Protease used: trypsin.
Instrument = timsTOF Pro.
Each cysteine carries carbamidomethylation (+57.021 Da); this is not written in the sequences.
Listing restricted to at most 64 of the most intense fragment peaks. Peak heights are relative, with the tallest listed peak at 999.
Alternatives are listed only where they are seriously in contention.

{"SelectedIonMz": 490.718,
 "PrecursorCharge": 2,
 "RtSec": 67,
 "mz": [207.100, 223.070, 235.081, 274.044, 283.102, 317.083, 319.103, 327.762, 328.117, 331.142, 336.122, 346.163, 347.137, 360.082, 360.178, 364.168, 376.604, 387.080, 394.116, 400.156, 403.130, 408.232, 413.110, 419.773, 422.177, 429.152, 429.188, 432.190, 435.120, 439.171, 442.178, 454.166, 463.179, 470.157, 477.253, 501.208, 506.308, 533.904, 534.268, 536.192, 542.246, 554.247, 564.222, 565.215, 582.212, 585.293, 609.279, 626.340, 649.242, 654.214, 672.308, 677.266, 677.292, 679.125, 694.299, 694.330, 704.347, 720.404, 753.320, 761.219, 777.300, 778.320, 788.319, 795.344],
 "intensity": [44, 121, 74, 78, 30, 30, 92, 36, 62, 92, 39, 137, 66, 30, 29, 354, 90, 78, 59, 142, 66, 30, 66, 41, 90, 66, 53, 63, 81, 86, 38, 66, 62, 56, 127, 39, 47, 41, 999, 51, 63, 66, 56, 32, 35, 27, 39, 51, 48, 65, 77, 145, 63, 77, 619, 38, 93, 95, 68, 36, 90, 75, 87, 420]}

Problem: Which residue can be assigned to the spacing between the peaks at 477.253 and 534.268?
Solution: Between the peaks lies a gap of 57.015, matching glycine (G), for which the residue mass is 57.021.

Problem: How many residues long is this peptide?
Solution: Residue count: 9.

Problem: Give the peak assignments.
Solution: 319.10 -> TCG internal, 331.14 -> CGL internal, 347.14 -> y3-NH3, 364.17 -> y3, 429.15 -> b4-H2O, 432.19 -> TCGL internal, 477.25 -> y4, 534.27 -> y5, 677.27 -> y6-NH3, 694.30 -> y6, 777.30 -> b7, 778.32 -> y7-NH3, 795.34 -> y7

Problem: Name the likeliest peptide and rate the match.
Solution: GQTCGLCGK (0.99)

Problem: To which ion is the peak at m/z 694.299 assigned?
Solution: m/z 694.299 is assigned as y6, that is, the last 6 residues (CGLCGK), charge 1+.

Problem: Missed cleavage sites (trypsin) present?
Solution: No missed sites.

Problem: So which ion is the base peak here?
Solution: m/z 534.268 is identified as y5, representing the last 5 residues (GLCGK), charge 1+.